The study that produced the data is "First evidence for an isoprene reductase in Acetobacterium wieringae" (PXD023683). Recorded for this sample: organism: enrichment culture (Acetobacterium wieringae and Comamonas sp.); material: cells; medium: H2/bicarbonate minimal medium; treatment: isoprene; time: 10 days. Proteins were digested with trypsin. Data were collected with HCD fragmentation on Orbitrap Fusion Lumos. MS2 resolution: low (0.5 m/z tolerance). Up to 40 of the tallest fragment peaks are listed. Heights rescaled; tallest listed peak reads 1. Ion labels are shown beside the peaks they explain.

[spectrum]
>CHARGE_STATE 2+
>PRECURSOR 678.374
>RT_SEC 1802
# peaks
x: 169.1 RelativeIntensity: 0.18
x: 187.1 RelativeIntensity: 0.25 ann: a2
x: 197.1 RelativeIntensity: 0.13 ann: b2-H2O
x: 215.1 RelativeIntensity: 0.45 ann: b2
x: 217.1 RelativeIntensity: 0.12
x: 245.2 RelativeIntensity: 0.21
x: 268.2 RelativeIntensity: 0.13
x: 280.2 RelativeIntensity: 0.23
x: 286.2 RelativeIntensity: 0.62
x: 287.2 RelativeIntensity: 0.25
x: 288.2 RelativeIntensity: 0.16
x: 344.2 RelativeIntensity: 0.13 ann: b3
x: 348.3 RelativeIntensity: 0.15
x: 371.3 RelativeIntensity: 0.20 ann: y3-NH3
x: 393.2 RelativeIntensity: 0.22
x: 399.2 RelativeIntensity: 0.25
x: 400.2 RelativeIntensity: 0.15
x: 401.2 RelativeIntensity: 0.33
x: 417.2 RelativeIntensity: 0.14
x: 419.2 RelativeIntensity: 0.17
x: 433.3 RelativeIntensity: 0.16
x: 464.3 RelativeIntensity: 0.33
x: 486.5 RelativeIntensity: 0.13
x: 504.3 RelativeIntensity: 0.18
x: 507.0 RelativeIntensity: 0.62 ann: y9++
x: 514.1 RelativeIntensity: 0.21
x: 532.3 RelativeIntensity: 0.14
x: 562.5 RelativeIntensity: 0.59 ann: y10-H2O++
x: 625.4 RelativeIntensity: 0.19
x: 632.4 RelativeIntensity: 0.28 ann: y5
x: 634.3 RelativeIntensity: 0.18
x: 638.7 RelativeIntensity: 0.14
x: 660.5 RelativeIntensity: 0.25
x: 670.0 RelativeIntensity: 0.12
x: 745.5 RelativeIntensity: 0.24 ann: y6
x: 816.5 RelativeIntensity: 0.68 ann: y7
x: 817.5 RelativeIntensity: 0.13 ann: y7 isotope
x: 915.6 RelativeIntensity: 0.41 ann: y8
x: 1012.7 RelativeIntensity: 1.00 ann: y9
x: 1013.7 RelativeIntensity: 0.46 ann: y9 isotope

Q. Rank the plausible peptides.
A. VDEPVAIDEIKK
Probability correct: 99%